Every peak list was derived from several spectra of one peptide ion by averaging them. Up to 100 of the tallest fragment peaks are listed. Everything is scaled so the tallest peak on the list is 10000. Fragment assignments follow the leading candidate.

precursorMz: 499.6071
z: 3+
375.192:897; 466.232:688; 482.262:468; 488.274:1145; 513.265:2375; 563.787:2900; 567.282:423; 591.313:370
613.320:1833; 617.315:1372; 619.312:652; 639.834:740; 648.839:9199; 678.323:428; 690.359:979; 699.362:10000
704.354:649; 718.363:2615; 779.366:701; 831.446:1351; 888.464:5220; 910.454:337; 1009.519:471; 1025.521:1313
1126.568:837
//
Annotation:
y3 375.192
y4 488.274
y5 617.315
y6 718.363
y7 831.446
y8 888.464
y9 1025.521
y9 2+ 513.265
y10 1126.568
y10 2+ 563.787
y11 2+ 613.320
y12 2+ 648.839
y13 2+ 699.362
b10 1009.519
y12-H2O 2+ 639.834
y13-H2O 2+ 690.359
b6-H2O 591.313
Candidate sequences: {"VTAVTHGLTEIAER": "almost certain"}
Chemical formula: C64H109N19O22 | Calculated mass: 1495.7995 Da | Cleavages seen: 11 of 13

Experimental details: organism=Zea mays. Fragmentation mode: CID.